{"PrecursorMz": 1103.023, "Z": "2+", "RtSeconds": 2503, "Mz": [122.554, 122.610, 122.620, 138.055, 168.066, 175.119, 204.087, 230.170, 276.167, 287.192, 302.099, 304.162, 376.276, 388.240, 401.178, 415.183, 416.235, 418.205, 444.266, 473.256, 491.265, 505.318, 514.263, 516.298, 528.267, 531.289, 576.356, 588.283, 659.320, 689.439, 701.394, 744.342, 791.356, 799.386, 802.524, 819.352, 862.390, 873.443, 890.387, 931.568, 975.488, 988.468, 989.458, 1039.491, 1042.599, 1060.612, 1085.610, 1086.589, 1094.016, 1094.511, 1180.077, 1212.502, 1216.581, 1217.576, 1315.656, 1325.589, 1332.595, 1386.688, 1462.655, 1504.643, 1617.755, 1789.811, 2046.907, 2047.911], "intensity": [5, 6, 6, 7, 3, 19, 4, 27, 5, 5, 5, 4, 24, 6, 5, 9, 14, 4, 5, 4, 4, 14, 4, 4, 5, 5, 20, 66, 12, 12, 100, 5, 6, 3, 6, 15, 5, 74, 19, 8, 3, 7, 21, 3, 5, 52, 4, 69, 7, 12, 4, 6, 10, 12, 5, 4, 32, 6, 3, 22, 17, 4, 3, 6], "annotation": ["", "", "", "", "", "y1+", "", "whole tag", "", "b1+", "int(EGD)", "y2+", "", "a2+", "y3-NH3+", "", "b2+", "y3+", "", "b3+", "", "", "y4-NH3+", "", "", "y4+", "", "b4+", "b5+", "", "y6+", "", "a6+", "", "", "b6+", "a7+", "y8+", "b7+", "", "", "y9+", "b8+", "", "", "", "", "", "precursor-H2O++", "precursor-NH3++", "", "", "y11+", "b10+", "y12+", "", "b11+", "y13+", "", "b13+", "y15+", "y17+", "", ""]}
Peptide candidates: {"(tmt)-GEGDAC(cam)AVDIDGDGILNER": "99%"}
Modified residues: a TMT 6/10/11-plex tag on the N-terminus and carbamidomethylation on C6
Elemental formula: C86[13C]4H146N25[15N]O36S
Monoisotopic mass: 2204.0218 Da
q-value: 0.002
From protein: Thrombospondin-1 (Thbs1, P35441)
Species: Mus musculus
Neutral mass: 2204.031 Da
Cleavage: one end was not made by the enzyme
Stretches of unproven order: D9-I10, G12-D13, G14-I15

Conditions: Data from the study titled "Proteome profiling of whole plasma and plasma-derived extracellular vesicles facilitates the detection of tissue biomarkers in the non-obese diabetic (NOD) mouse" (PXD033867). The sample was prepared from Mus musculus. Recorded for this sample: strain: NOD; fraction: HiRIEF fraction 01. The enzyme used for digestion was trypsin. Instrument and fragmentation method: Q Exactive HF, HCD.